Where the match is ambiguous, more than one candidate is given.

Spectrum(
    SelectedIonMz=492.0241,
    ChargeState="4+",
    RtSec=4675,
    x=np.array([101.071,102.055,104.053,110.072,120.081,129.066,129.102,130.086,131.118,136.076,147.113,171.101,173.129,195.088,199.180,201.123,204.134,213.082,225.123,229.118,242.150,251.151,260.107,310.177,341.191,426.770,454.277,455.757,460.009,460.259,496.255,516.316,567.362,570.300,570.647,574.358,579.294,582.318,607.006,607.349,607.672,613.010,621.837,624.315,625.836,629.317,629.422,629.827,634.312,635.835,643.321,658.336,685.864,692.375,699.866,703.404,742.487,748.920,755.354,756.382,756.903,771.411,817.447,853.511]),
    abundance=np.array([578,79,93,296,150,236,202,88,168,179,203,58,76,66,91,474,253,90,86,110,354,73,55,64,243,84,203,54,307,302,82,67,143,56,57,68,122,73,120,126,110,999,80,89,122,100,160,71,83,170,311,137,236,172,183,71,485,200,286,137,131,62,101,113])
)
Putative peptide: GAPERILDRCSSILLHGK
Match confidence: very likely
Mass error: +2.4 ppm
Intensity explained: 44%
Cleavages seen: 7 of 17
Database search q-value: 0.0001
Protein's organism: Mus musculus
Precursor neutral mass: 1964.067 Da
Fragment assignments:
  613.010 y16 3+
  101.071 a2
  643.321 b12 2+
  460.009 y16 4+
  460.259 y16 4+ iso1
  110.072 imm. H
  204.134 y2
  341.191 y3
  129.066 b2
  147.113 y1
  454.277 y4
  129.102 y1-H2O
  699.866 b13 2+
  567.362 y5
  130.086 y1-NH3
  634.312 b12-H2O 2+
  102.055 imm. E
  171.101 y3 2+

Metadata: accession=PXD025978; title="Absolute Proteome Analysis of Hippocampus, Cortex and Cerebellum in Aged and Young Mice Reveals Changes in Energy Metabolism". The specimen is from Mus musculus. Conditions of this sample: strain: C57BL/10J; extract: SDS lysate, MED FASP LysC and trypsin digest. Protein cleavage by trypsin. The spectra come from Q Exactive HF, and fragmentation was by HCD.